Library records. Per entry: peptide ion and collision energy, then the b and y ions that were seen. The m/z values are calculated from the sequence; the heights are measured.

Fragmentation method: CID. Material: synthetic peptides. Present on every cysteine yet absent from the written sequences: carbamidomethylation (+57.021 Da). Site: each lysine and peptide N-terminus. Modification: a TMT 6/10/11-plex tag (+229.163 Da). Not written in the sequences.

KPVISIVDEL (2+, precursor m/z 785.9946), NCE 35
376.171	10	y3
492.336	270	b5++
548.878	230	b6++
587.428	170	b1
588.324	70	y5
598.413	460	b7++
655.926	579	b8++
675.356	10	y6
684.481	10	b2
720.447	999	b9++
896.633	70	b4
983.665	40	b5
984.561	50	y9
1096.749	50	b6
1195.818	30	b7
1310.845	20	b8

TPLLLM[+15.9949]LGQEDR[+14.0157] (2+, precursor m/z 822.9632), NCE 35
304.162	180	y2
331.218	749	b1
428.271	20	b2
433.204	40	y3
439.705	10	y7++
496.247	20	y8++
541.355	200	b3
552.790	50	y9++
561.263	70	y4
609.332	30	y10++
618.284	320	y5
654.439	450	b4
657.858	220	y11++
731.368	250	y6
767.523	529	b5
878.404	190	y7
914.558	160	b6
991.488	260	y8
1027.642	140	b7
1084.664	60	b8
1104.572	140	y9
1212.722	50	b9
1217.656	40	y10
1314.709	999	y11
1341.765	160	b10
1456.792	350	b11

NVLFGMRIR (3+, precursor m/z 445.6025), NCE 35
175.119	170	y1
222.656	11	y3++
288.203	125	y2
316.687	45	y5++
344.213	216	b1
390.221	79	y6++
496.297	999	y8++
524.302	272	b7++
556.366	238	b3
575.345	68	y4
580.844	193	b8++
632.366	68	y5
703.434	45	b4
760.456	34	b5
779.435	34	y6

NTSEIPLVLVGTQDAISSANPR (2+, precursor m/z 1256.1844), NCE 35
445.261	40	b2
457.252	10	y4
532.293	80	b3
544.284	20	y5
631.316	50	y6
661.335	579	b4
744.400	20	y7
774.419	629	b5
815.437	340	y8
871.472	40	b6
930.464	40	y9
984.556	140	b7
990.542	10	y19++
1058.522	50	y10
1083.625	270	b8
1084.582	80	y21++
1159.570	50	y11
1196.709	170	b9
1216.592	360	y12
1295.777	140	b10
1315.660	180	y13
1352.799	30	b11
1428.744	380	y14
1453.846	30	b12
1527.812	100	y15
1640.897	40	y16
1696.932	180	b14
1737.949	999	y17
1767.969	20	b15
1851.033	130	y18
1881.053	40	b16
1980.076	20	y19

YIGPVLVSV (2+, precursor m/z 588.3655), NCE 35
205.118	348	y2
304.187	174	y3
417.271	130	y4
506.318	87	b2
516.339	87	y5
670.413	43	y7
759.460	304	b5
872.544	782	b6
971.613	999	b7

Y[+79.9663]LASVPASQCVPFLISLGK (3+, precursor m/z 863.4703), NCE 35
273.694	30	y3++
376.276	340	y1
430.294	30	y6++
433.297	659	y2
473.200	90	b1
546.381	150	y3
552.355	160	y8++
586.284	30	b2
601.889	80	y9++
633.413	360	y4
657.321	100	b3
681.904	110	y10++
744.353	80	b4
745.934	100	y11++
746.497	210	y5
789.450	190	y12++
824.968	569	y13++
843.422	999	b5
873.495	100	y14++
923.029	120	y15++
940.474	30	b6
966.545	70	y16++
1002.063	20	y17++
1006.650	30	y7
1011.511	130	b7
1058.605	60	y18++
1098.543	50	b8
1103.703	370	y8
1202.771	50	y9
1226.602	70	b9
1362.802	30	y10
1386.633	30	b10
1485.701	320	b11

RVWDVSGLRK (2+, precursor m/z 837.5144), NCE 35
376.276	160	y1
386.271	50	b1
485.340	20	b2
532.377	10	y2
645.461	10	y3
649.880	120	b9++
671.419	40	b3
702.482	30	y4
786.446	949	b4
789.514	70	y5
885.514	20	b5
888.583	999	y6
972.546	10	b6
1003.610	40	y7
1142.652	20	b8
1189.689	50	y8
1288.757	70	y9
1298.753	120	b9

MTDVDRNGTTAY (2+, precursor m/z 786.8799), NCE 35
361.211	110	b1
462.258	70	b2
474.245	60	b6++
531.266	60	b7++
559.777	60	b8++
577.285	999	b3
606.778	20	y11++
610.301	70	b9++
626.278	80	y6
660.824	240	b10++
676.354	110	b4
696.343	659	b11++
782.379	90	y7
791.381	260	b5
897.406	70	y8
947.482	50	b6
996.474	859	y9
1061.525	10	b7
1111.501	90	y10
1118.546	10	b8
1212.549	190	y11
1219.594	20	b9